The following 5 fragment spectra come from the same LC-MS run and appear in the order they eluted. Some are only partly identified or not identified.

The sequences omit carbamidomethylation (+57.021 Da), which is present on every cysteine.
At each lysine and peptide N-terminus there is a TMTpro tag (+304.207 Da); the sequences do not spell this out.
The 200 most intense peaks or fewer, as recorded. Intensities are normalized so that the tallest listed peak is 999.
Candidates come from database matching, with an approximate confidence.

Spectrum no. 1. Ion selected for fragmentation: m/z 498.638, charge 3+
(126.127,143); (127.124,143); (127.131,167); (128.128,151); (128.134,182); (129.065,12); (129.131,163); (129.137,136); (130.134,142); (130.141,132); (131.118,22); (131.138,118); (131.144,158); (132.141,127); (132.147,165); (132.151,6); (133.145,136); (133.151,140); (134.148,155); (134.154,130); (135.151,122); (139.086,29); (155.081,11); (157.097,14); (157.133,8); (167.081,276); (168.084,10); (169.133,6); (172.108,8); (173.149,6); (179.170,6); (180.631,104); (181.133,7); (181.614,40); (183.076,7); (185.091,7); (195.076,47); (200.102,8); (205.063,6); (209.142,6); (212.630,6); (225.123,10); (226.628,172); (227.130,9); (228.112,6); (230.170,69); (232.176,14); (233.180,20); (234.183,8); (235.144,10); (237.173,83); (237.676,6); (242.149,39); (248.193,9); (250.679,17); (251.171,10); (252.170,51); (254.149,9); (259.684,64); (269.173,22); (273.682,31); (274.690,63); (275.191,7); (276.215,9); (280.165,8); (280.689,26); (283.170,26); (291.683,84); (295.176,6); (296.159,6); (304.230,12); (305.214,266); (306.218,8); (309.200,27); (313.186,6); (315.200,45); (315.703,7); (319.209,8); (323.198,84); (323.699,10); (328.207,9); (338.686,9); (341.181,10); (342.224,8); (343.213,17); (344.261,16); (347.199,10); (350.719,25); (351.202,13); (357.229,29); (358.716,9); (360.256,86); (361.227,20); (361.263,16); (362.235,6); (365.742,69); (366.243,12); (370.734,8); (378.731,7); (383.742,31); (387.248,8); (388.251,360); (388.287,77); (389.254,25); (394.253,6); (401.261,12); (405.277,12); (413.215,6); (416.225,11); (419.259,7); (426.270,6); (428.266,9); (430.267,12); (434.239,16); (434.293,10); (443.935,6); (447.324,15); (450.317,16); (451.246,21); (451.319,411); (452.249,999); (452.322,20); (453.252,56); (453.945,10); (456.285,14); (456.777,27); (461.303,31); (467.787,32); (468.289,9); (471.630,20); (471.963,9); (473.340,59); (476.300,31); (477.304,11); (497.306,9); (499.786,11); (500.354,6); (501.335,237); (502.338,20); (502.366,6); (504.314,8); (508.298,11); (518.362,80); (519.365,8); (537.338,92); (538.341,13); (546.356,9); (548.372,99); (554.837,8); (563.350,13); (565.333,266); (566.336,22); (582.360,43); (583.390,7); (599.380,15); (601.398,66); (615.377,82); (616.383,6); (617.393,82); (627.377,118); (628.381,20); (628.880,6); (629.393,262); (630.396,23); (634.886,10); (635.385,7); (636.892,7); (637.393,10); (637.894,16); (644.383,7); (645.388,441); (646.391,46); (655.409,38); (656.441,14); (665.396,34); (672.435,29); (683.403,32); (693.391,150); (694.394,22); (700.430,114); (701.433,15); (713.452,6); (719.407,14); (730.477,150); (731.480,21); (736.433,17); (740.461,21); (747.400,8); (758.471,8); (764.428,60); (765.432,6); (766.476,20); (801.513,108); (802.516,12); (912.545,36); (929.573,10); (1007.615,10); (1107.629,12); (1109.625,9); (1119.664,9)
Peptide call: M(ox)LQAIS(-h2o)PK
How sure: 0.80
Alternatives: M(ox)LQALS(-h2o)PK 0.10
I/L variants: identical fragment masses.
Neutral mass: 1492.892 Da
Annotated peaks for the first candidate: {"451.319": "y1", "548.372": "y2", "274.690": "y2^2", "617.393": "y3", "309.200": "y3^2", "730.477": "y4", "365.742": "y4^2", "801.513": "y5", "401.261": "y5^2", "929.573": "y6", "452.249": "b1", "565.333": "b2", "693.391": "b3", "764.428": "b4", "434.293": "y1-17", "599.380": "y3-18", "713.452": "y4-17", "357.229": "y4-17^2", "912.545": "y6-17", "456.285": "y6-18^2", "456.777": "y6-17^2", "501.335": "b2-64", "629.393": "b3-64", "700.430": "b4-64", "747.400": "b4-17", "537.338": "a2", "665.396": "a3", "736.433": "a4", "477.304": "parent-64^3", "254.149": "int. AIS(-h2o)", "280.165": "int. IS(-h2o)P", "313.186": "int. LQA", "351.202": "int. AIS(-h2o)P", "426.270": "int. LQAI", "305.214": "intact tag", "126.127": "reporter ion", "127.124": "reporter ion", "127.131": "reporter ion", "128.128": "reporter ion", "128.134": "reporter ion", "129.131": "reporter ion", "129.137": "reporter ion", "130.134": "reporter ion", "130.141": "reporter ion", "131.138": "reporter ion", "131.144": "reporter ion", "132.141": "reporter ion", "132.147": "reporter ion", "132.151": "reporter ion", "133.145": "reporter ion", "133.151": "reporter ion", "134.148": "reporter ion", "134.154": "reporter ion", "135.151": "reporter ion", "275.191": "y2^2 iso1", "306.218": "intact tag iso1", "366.243": "y4^2 iso1", "452.322": "y1 iso1", "453.252": "b1 iso1", "502.338": "b2-64 iso1", "538.341": "a2 iso1", "566.336": "b2 iso1", "630.396": "b3-64 iso1", "694.394": "b3 iso1", "701.433": "b4-64 iso1", "731.480": "y4 iso1", "765.432": "b4 iso1", "802.516": "y5 iso1"}

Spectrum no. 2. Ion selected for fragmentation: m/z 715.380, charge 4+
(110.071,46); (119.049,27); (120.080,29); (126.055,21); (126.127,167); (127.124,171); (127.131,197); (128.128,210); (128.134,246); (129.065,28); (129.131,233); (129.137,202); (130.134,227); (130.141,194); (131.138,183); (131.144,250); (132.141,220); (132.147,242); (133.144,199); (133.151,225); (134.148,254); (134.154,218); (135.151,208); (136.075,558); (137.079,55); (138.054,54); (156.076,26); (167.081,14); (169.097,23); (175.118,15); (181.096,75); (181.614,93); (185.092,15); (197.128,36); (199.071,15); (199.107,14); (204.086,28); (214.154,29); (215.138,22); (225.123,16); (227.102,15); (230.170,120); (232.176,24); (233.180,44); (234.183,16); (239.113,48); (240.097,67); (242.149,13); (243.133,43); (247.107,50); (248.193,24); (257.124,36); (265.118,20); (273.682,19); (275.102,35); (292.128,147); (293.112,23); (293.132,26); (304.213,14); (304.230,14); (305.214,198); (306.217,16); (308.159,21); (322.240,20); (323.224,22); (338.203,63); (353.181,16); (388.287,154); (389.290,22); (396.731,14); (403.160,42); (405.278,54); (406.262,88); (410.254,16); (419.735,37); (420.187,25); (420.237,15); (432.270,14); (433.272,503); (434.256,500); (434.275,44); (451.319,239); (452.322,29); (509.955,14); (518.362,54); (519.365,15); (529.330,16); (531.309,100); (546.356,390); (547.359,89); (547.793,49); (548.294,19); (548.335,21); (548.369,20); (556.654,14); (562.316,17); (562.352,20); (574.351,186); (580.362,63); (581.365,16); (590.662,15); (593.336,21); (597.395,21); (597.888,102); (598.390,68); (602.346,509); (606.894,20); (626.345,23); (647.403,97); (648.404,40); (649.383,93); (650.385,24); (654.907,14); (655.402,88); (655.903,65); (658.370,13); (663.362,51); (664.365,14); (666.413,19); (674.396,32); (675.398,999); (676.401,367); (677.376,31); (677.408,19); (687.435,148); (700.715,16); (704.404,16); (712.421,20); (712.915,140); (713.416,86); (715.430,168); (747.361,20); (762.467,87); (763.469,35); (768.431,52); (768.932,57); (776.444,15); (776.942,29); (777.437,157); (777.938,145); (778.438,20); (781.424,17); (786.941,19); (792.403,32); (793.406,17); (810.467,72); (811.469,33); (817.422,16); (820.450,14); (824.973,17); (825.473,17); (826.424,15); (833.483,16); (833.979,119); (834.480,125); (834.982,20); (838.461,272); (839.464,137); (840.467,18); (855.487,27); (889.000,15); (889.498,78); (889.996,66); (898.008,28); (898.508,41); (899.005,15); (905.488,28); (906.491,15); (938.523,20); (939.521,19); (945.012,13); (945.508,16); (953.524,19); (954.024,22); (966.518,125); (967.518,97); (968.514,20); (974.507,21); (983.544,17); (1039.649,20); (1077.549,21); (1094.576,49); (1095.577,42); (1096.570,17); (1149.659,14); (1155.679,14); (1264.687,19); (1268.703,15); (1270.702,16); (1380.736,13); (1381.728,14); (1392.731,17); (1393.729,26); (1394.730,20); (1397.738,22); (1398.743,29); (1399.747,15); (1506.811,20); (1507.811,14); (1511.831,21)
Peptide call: QLEYQQLEDDKLS(ph)Q(deam)K
How sure: 0.90
Alternatives: none
Chemical formula: C104[13C]21H204N23[15N]6O43P | Protein: Band 4.1-like protein 3 (EPB41L3, Q9Y2J2) | Neutral mass: 2857.491 Da | Order not shown by the fragments: E8-L12
Annotated peaks: {"451.319": "y1", "580.362": "y2", "747.361": "y3", "826.424": "y8^2", "433.272": "b1", "546.356": "b2", "675.398": "b3", "838.461": "b4", "966.518": "b5", "1094.576": "b6", "562.352": "y2-18", "649.383": "y3-98", "762.467": "y4-98", "597.888": "y5-98^2", "655.402": "y6-98^2", "712.915": "y7-98^2", "777.437": "y8-98^2", "817.422": "y8-18^2", "833.979": "y9-98^2", "898.008": "y10-98^2", "529.330": "b2-17", "658.370": "b3-17", "820.450": "b4-18", "1077.549": "b6-17", "405.278": "a1", "518.362": "a2", "647.403": "a3", "810.467": "a4", "938.523": "a5", "214.154": "int. QL-28", "215.138": "int. LE-28", "225.123": "int. LE-18", "242.149": "int. QL", "243.133": "int. LE", "257.124": "int. QQ", "265.118": "int. EY-28", "275.102": "int. EY-18", "292.128": "int. YQ", "293.112": "int. EY", "420.187": "int. YQQ", "548.335": "int. DK", "663.362": "int. DDK", "776.444": "int. DDKL", "792.403": "int. EDDK", "136.075": "immonium Y", "305.214": "intact tag", "126.127": "reporter ion", "127.124": "reporter ion", "127.131": "reporter ion", "128.128": "reporter ion", "128.134": "reporter ion", "129.131": "reporter ion", "129.137": "reporter ion", "130.134": "reporter ion", "130.141": "reporter ion", "131.138": "reporter ion", "131.144": "reporter ion", "132.141": "reporter ion", "132.147": "reporter ion", "133.144": "reporter ion", "133.151": "reporter ion", "134.148": "reporter ion", "134.154": "reporter ion", "135.151": "reporter ion", "137.079": "immonium Y iso1", "293.132": "int. YQ iso1", "306.217": "intact tag iso1", "434.275": "b1 iso1", "452.322": "y1 iso1", "519.365": "a2 iso1", "547.359": "b2 iso1", "581.365": "y2 iso1", "598.390": "y5-98^2 iso1", "648.404": "a3 iso1", "650.385": "y3-98 iso1", "655.903": "y6-98^2 iso1", "664.365": "int. DDK iso1", "676.401": "b3 iso1", "677.408": "b3 iso2", "713.416": "y7-98^2 iso1", "763.469": "y4-98 iso1", "777.938": "y8-98^2 iso1", "778.438": "y8-98^2 iso2", "793.406": "int. EDDK iso1", "811.469": "a4 iso1", "834.480": "y9-98^2 iso1", "834.982": "y9-98^2 iso2", "839.464": "b4 iso1", "840.467": "b4 iso2", "898.508": "y10-98^2 iso1", "899.005": "y10-98^2 iso2", "939.521": "a5 iso1", "967.518": "b5 iso1", "968.514": "b5 iso2", "1095.577": "b6 iso1"}

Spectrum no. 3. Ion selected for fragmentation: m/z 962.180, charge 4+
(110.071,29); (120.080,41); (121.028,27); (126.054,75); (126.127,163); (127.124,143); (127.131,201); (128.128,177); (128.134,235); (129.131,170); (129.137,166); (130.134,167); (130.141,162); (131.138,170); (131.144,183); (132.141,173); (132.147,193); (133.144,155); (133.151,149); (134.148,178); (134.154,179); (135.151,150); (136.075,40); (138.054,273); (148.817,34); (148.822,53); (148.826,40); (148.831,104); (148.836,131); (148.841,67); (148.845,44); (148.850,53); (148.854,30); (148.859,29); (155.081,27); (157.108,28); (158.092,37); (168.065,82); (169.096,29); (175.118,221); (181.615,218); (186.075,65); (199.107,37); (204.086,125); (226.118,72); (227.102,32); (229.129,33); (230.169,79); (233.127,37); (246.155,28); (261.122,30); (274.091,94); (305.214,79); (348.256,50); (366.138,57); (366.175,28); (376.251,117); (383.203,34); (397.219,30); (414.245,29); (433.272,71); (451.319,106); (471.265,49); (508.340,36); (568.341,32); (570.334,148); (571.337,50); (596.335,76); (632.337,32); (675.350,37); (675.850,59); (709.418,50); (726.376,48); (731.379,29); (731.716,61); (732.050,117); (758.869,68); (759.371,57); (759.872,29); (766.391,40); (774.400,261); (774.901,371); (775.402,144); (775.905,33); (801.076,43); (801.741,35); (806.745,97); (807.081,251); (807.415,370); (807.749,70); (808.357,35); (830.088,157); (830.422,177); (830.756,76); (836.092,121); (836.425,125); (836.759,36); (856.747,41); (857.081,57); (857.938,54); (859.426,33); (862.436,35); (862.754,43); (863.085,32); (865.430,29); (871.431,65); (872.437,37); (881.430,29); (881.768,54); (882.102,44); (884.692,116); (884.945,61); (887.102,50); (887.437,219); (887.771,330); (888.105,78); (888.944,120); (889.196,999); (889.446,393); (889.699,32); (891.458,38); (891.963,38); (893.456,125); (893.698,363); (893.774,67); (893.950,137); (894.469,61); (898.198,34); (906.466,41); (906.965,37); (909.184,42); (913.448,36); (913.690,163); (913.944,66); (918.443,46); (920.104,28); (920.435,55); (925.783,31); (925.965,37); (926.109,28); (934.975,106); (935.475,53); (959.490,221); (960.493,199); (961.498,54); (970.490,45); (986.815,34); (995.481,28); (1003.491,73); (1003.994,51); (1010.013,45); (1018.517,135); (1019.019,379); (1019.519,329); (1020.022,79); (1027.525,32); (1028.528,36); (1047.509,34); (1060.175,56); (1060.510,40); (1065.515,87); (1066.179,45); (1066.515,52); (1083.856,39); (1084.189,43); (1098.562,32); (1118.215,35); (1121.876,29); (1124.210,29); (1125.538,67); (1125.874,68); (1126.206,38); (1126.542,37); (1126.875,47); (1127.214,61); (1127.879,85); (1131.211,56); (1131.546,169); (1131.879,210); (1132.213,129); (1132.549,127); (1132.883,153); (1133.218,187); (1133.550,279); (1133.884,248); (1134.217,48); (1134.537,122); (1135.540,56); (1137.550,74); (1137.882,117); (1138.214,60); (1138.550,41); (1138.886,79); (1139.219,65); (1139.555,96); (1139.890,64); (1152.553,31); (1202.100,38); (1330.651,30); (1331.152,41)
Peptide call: AGYLS(ph)DGDS(ph)PERPAGPPS(ph)PTSFRPYEVGPAAR
How sure: 0.85
Alternatives: none
Chemical formula: C153[13C]7H245N42[15N]2O60P3 | Protein: Rho GTPase-activating protein SYDE1 (SYDE1, Q6ZW31) | Neutral mass: 3844.691 Da | Order not shown by the fragments: S5-S18, P19-T20, S21-R23, Y25-E26, P29-A30
Annotated peaks: {"175.118": "y1", "246.155": "y2", "414.245": "y4", "471.265": "y5", "570.334": "y6", "862.436": "y8", "959.490": "y9", "675.350": "y12^2", "774.400": "y14^2", "376.251": "b1", "433.272": "b2", "596.335": "b3", "709.418": "b4", "157.108": "y1-18", "158.092": "y1-17", "229.129": "y2-17", "397.219": "y4-17", "1098.562": "y10-17", "1018.517": "y20-98^2", "1065.515": "b8-98", "348.256": "a1", "568.341": "a3", "120.080": "immonium F", "136.075": "immonium Y", "305.214": "intact tag", "126.127": "reporter ion", "127.124": "reporter ion", "127.131": "reporter ion", "128.128": "reporter ion", "128.134": "reporter ion", "129.131": "reporter ion", "129.137": "reporter ion", "130.134": "reporter ion", "130.141": "reporter ion", "131.138": "reporter ion", "131.144": "reporter ion", "132.141": "reporter ion", "132.147": "reporter ion", "133.144": "reporter ion", "133.151": "reporter ion", "134.148": "reporter ion", "134.154": "reporter ion", "135.151": "reporter ion", "571.337": "y6 iso1", "675.850": "y12^2 iso1", "774.901": "y14^2 iso1", "775.402": "y14^2 iso2", "775.905": "y14^2 iso3", "960.493": "y9 iso1", "961.498": "y9 iso2", "1066.515": "b8-98 iso1"}

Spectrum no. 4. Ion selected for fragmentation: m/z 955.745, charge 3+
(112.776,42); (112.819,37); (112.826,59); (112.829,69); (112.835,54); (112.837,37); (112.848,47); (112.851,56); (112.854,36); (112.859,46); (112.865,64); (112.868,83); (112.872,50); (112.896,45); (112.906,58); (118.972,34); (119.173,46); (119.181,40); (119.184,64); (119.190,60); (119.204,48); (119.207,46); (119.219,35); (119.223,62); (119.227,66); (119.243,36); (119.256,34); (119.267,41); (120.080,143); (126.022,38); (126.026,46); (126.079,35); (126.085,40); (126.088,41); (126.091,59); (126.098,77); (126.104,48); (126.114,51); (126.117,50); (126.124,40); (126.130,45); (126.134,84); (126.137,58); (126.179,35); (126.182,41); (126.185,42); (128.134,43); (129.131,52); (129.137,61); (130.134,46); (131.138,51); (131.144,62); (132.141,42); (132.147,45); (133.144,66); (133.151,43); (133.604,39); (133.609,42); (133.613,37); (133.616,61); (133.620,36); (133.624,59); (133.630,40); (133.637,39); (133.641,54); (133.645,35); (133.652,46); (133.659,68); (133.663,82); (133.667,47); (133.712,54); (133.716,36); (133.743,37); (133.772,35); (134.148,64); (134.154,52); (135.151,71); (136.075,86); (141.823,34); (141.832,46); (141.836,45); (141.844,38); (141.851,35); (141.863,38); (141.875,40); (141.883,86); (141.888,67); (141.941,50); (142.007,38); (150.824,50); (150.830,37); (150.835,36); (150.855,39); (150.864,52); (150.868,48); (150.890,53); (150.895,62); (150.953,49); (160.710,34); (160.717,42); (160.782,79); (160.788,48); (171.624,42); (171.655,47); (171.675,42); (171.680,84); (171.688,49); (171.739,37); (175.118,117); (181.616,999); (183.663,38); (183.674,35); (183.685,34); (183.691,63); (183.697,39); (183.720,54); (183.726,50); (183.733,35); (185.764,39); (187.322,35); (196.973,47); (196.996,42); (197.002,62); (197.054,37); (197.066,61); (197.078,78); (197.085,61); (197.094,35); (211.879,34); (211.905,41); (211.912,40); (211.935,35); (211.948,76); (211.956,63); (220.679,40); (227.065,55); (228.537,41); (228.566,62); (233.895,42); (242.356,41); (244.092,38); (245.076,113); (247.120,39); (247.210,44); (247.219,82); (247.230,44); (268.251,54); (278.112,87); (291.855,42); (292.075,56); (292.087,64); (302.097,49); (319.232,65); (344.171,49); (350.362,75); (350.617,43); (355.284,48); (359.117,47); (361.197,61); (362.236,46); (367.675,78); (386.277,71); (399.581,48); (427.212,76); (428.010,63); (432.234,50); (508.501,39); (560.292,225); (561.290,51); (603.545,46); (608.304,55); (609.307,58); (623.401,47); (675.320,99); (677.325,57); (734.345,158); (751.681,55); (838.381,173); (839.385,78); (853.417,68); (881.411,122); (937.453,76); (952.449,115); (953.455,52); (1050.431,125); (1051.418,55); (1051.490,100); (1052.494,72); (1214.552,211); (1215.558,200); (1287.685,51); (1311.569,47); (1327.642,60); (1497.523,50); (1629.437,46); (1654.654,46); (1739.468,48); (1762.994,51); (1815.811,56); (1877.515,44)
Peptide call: GMDS(ph)GFAGGEDEIYNVYDQAWR via the M+1 peak
How sure: 0.99
Alternatives: none
Chemical formula: C116[13C]7H176N29[15N]2O44PS | Protein: SNW domain-containing protein 1 (SNW1, Q13573) | Neutral mass: 2864.213 Da (M+1 peak) | Order not shown by the fragments: M2-D3, S4-A7, G8-E12
Annotated peaks: {"175.118": "y1", "361.197": "y2", "432.234": "y3", "560.292": "y4", "675.320": "y5", "838.381": "y6", "937.453": "y7", "1051.490": "y8", "1214.552": "y9", "1327.642": "y10", "362.236": "b1", "608.304": "b3", "1050.431": "b7", "344.171": "y2-17", "677.325": "b4-98", "734.345": "b5-98", "881.411": "b6-98", "952.449": "b7-98", "244.092": "int. GGE", "302.097": "int. GED", "359.117": "int. GGED", "120.080": "immonium F", "136.075": "immonium Y", "126.117": "reporter ion", "126.124": "reporter ion", "126.130": "reporter ion", "126.134": "reporter ion", "128.134": "reporter ion", "129.131": "reporter ion", "129.137": "reporter ion", "130.134": "reporter ion", "131.138": "reporter ion", "131.144": "reporter ion", "132.141": "reporter ion", "132.147": "reporter ion", "133.144": "reporter ion", "133.151": "reporter ion", "134.148": "reporter ion", "134.154": "reporter ion", "135.151": "reporter ion", "609.307": "b3 iso1", "839.385": "y6 iso1", "953.455": "b7-98 iso1", "1052.494": "y8 iso1", "1215.558": "y9 iso1"}

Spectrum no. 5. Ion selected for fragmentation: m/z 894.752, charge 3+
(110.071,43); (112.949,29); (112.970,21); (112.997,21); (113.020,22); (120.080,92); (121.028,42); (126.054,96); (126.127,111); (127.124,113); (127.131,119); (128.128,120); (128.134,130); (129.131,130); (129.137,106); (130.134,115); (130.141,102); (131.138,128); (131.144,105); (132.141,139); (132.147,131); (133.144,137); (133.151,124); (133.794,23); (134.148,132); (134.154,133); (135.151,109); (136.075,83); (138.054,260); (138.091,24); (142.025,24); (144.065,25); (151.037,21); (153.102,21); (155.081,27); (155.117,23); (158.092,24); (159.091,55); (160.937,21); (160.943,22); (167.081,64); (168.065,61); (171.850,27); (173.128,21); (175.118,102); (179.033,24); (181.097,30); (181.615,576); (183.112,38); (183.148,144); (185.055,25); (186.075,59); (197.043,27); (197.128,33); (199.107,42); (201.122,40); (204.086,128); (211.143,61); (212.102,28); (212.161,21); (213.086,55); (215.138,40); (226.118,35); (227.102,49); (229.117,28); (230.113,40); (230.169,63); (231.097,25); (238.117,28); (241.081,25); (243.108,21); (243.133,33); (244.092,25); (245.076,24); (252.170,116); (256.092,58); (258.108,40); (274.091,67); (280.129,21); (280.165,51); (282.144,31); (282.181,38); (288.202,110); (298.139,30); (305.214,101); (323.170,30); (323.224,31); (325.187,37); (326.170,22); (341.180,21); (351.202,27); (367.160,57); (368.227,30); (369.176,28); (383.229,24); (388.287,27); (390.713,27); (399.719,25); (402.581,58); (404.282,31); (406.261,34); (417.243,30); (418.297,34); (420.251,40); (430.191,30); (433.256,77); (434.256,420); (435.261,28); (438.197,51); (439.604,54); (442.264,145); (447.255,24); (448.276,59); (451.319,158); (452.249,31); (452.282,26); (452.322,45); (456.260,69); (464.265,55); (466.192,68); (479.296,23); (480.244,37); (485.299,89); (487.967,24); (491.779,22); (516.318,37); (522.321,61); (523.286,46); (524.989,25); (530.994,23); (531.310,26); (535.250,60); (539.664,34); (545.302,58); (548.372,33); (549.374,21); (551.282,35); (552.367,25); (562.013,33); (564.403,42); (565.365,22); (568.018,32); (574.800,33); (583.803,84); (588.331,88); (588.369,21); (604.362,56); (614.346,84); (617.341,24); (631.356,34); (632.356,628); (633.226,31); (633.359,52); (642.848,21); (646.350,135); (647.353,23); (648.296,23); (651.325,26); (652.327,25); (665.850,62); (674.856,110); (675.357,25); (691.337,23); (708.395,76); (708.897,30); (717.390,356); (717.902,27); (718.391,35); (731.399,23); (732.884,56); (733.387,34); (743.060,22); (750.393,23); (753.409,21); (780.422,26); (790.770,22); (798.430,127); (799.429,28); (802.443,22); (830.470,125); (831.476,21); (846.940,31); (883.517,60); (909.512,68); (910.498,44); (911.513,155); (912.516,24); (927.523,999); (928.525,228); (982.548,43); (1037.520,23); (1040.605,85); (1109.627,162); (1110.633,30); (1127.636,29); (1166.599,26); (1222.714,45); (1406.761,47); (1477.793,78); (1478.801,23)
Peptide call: EPTPS(ph)IAS(ph)DIS(ph)LPIATQELR
How sure: 0.95
Alternatives: none
Chemical formula: C101[13C]7H184N25[15N]2O45P3 | Protein: Extended synaptotagmin-2 (ESYT2, A0FGR8) | Neutral mass: 2681.234 Da | Order not shown by the fragments: P4-S11
Annotated peaks: {"175.118": "y1", "288.202": "y2", "417.243": "y3", "545.302": "y4", "646.350": "y5", "717.390": "y6", "830.470": "y7", "927.523": "y8", "464.265": "y8^2", "1040.605": "y9", "434.256": "b1", "531.310": "b2", "632.356": "b3", "158.092": "y1-17", "909.512": "y8-18", "910.498": "y8-17", "1109.627": "y10-98", "1222.714": "y11-98", "614.346": "b3-18", "798.430": "b5-98", "911.513": "b6-98", "982.548": "b7-98", "406.261": "a1", "604.362": "a3", "181.097": "int. PT-18", "183.148": "int. LP-28", "199.107": "int. PT", "201.122": "int. DI-28", "211.143": "int. LP", "212.102": "int. TQ-18", "215.138": "int. EL-28", "229.117": "int. DI", "230.113": "int. TQ", "243.133": "int. EL", "258.108": "int. QE", "282.181": "int. PIA", "383.229": "int. PIAT", "430.191": "int. ATQE", "305.214": "intact tag", "126.127": "reporter ion", "127.124": "reporter ion", "127.131": "reporter ion", "128.128": "reporter ion", "128.134": "reporter ion", "129.131": "reporter ion", "129.137": "reporter ion", "130.134": "reporter ion", "130.141": "reporter ion", "131.138": "reporter ion", "131.144": "reporter ion", "132.141": "reporter ion", "132.147": "reporter ion", "133.144": "reporter ion", "133.151": "reporter ion", "134.148": "reporter ion", "134.154": "reporter ion", "135.151": "reporter ion", "435.261": "b1 iso1", "633.359": "b3 iso1", "647.353": "y5 iso1", "718.391": "y6 iso1", "799.429": "b5-98 iso1", "831.476": "y7 iso1", "912.516": "b6-98 iso1", "928.525": "y8 iso1", "1110.633": "y10-98 iso1"}

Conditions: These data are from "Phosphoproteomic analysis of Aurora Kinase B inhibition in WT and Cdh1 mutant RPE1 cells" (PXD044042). The biological source of the sample is Homo sapiens. Sample details: strain: RPE1; material: cells; tmt mix: wild type and Cdh1 mutant, barasertib and untreated. The proteins were cleaved with trypsin. The measurements used Orbitrap Eclipse as the mass spectrometer and HCD for fragmentation.